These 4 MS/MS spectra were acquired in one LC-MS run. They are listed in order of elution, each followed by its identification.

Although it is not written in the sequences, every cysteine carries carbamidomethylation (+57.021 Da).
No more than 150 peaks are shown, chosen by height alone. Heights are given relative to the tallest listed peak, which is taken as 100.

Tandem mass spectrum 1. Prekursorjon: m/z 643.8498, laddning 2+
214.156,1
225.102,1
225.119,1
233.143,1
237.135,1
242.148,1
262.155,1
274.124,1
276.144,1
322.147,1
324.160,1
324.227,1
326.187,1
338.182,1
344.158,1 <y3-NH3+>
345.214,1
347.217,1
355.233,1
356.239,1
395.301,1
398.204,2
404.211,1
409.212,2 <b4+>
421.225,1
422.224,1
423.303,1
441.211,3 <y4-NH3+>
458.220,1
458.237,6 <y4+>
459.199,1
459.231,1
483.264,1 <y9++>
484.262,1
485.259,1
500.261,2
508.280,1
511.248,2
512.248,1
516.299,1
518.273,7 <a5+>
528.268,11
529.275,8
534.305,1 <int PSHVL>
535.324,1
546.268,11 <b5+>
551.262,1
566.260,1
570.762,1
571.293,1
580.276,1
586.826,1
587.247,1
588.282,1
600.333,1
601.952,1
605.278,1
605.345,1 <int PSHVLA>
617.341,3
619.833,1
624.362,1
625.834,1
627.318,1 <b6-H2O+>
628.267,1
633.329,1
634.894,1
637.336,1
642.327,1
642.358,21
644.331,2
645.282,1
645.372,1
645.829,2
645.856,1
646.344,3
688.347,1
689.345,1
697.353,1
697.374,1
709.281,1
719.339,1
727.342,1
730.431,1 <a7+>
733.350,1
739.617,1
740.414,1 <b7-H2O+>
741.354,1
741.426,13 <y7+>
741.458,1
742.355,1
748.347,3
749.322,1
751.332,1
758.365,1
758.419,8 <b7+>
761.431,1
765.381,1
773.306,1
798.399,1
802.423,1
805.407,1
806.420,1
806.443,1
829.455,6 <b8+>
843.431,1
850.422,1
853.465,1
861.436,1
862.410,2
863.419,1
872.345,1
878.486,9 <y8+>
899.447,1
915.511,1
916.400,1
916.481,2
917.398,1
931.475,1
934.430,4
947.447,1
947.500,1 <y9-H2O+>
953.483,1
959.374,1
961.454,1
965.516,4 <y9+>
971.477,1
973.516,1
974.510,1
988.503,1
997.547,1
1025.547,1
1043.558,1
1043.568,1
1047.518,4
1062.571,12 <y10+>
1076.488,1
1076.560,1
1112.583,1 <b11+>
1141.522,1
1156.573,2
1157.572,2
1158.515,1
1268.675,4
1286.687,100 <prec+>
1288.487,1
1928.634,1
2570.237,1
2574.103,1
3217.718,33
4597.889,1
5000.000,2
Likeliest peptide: (pyro)-QLPSHVLAPGER, almost certain
Elemental formula: C57H91N17O17 | Error: +5.6 ppm | Bonds covered: 7 of 11 | Measured neutral mass: 1285.685 Da | Stretches of unproven order: Q1-L2, V6-L7, P9-E11

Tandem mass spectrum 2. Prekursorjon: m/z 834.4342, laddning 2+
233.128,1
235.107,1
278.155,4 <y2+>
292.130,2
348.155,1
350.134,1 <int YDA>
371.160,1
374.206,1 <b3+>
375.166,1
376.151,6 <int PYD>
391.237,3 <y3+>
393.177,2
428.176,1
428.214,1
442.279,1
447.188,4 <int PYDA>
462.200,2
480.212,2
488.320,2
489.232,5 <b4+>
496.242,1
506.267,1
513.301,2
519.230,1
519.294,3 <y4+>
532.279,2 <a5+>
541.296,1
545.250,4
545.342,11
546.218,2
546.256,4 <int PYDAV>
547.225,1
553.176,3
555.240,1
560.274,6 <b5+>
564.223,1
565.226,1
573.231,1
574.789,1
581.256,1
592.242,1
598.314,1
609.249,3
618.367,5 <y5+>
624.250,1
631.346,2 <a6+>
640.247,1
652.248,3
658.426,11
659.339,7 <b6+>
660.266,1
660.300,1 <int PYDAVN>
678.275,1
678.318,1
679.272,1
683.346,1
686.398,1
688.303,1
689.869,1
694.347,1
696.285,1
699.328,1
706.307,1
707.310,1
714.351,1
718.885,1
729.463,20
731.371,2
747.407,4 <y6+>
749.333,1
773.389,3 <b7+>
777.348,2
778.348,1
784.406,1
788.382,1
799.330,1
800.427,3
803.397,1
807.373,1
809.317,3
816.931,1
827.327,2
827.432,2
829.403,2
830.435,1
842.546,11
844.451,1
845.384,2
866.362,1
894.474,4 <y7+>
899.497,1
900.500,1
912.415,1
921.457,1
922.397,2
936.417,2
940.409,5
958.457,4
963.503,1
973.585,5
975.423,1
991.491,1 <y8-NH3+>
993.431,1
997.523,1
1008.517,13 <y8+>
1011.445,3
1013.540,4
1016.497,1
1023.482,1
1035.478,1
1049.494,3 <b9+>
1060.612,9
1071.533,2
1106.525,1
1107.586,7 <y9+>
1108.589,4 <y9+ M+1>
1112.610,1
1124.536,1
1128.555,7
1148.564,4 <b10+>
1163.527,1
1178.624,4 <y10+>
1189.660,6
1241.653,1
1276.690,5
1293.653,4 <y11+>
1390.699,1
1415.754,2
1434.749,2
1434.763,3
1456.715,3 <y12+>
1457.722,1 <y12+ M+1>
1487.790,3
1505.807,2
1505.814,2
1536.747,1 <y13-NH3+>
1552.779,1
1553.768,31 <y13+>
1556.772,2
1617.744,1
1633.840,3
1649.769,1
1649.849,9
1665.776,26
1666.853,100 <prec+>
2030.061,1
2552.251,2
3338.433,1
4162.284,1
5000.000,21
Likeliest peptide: LPYDAVNFEVQLMK selected as M+1, highly likely
Elemental formula: C77H119N17O22S | Bonds covered: 12 of 13 | Measured neutral mass: 1666.854 Da (M+1 peak) | Stretches of unproven order: M13-K14
Likely interfering peptide: LADQLGLEFFETSAK, 2+, precursor 834.93. Ions: b4+ = 428.214, b5+ = 541.296, y7+ = 829.403, y8+ = 958.457, y9+ = 1071.533, y10+ = 1128.555

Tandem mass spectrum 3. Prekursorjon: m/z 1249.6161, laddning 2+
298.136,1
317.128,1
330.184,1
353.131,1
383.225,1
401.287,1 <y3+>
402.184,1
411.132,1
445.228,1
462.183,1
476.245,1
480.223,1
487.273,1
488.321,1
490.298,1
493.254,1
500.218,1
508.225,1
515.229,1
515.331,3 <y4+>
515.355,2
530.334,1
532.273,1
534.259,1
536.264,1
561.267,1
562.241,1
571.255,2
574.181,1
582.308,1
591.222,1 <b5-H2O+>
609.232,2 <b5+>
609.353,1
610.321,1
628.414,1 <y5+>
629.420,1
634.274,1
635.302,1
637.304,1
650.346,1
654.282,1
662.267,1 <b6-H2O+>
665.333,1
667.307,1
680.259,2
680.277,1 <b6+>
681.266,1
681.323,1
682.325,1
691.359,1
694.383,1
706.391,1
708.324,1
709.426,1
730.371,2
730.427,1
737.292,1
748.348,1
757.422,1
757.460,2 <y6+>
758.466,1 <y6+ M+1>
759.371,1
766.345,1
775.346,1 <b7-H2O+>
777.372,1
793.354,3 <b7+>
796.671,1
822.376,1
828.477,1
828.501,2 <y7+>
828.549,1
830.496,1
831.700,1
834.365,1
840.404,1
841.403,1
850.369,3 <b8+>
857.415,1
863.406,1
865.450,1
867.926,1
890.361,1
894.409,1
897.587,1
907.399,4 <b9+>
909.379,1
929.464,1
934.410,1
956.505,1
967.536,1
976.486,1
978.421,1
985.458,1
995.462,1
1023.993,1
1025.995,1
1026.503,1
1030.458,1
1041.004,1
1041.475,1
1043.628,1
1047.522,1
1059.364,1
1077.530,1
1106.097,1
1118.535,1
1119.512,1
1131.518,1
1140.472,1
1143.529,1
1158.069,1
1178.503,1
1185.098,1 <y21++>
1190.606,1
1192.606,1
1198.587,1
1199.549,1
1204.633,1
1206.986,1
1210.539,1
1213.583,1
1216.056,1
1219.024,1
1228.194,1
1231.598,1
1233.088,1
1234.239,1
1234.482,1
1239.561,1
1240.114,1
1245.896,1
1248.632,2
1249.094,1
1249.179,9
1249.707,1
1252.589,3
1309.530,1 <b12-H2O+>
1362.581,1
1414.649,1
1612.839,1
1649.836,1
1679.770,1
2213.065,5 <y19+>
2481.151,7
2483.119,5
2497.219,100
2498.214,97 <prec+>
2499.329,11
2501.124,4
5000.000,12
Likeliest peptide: EGVYCALGGPCYETIAEINLLR, highly likely
Elemental formula: C109H172N28O35S2 | Error: +7.8 ppm | Bonds covered: 12 of 21 | Measured neutral mass: 2497.218 Da | Stretches of unproven order: G2-V3, Y4-C5, P10-I15, L20-R22

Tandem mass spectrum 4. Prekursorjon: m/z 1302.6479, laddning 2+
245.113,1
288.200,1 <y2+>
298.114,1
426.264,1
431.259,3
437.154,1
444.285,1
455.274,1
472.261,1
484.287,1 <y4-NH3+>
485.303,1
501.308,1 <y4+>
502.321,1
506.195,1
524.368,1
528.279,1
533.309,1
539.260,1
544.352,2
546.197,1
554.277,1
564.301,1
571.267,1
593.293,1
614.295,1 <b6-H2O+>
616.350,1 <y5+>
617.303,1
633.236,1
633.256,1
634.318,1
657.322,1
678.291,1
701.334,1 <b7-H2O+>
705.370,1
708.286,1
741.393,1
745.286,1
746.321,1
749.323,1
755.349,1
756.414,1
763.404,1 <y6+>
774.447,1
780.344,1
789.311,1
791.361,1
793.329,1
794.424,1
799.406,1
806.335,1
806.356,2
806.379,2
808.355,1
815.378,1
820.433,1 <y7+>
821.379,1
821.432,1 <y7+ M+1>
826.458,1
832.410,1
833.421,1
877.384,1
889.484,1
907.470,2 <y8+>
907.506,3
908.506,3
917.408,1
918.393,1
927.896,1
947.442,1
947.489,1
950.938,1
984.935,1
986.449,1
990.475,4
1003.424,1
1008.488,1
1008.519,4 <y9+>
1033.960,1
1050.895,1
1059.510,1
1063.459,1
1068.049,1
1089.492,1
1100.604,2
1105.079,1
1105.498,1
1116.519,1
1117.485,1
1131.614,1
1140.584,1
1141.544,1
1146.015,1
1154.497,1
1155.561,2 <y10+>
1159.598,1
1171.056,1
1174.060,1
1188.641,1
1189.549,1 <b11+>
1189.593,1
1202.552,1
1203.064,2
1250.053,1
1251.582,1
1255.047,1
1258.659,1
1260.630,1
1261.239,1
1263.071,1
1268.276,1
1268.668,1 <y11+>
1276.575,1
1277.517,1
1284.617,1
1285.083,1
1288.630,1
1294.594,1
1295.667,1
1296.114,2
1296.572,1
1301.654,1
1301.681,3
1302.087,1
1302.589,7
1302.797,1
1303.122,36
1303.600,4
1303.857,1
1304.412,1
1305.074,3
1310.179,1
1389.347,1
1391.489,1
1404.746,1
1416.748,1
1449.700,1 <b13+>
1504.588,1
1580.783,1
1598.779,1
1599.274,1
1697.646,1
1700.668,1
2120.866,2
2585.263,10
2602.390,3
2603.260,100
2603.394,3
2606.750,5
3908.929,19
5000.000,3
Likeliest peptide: SITGLCSINNEFIFTSGFDNVIR, highly likely
Elemental formula: C115H178N30O37S | Error: +4.7 ppm | Bonds covered: 10 of 22 | Measured neutral mass: 2603.281 Da | Stretches of unproven order: S1-E11, N20-V21, I22-R23

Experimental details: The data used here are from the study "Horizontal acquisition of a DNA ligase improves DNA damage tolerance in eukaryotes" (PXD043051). The sample originates from Adineta vaga. The sample: material: whole animal soluble protein extract. Enzyme used for proteolysis: trypsin. The mass spectrometer was timsTOF Pro.